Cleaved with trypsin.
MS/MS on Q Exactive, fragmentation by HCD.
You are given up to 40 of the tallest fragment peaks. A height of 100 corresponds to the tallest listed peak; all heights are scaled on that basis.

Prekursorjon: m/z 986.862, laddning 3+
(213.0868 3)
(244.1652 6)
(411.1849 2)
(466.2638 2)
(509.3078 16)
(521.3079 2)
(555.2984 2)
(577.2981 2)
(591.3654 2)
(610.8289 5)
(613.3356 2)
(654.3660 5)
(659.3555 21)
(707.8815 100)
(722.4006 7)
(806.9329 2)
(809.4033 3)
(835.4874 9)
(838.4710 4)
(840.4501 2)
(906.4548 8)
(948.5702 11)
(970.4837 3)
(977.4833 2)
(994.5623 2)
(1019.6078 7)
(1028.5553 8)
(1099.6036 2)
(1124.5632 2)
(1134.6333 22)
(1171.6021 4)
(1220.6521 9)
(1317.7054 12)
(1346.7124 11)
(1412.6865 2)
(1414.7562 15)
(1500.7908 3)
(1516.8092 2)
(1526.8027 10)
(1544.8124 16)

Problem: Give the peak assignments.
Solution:
244.1652	y2 +PK
509.3078	y5 +PPA
838.4710	y8 +SLE
994.5623	y10 +GV
1220.6521	y12 +PE
610.8289	y12^2
1317.7054	y13 +P
659.3555	y13^2
1414.7562	y14 +P
707.8815	y14^2
806.9329	y16^2 +PT
970.4837	y19^2 +DPD
591.3654	b5
722.4006	b6 +M
835.4874	b7 +L
948.5702	b8 +I
1019.6078	b9 +A
1134.6333	b10 +D
1346.7124	b12 +PD
1544.8124	b14 +PT
1526.8027	b14-H2O
1516.8092	a14
213.0868	internal DP
411.1849	internal PDPT
577.2981	internal PPPEGV

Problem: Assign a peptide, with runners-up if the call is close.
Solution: IVLQHMLIADPDPTPPPEGVSLEPPAPK
Match probability: 0.99

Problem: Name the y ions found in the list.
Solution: y2, y5, y8, y10, y12, y13, y14, y16 and y19.

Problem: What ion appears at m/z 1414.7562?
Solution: m/z: 1414.7562 | Ion: y14 | Description: the last 14 residues (PPPEGVSLEPPAPK), charge 1+

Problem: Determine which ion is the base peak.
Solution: m/z 707.8815: y14^2, the last 14 residues (PPPEGVSLEPPAPK), charge 2+.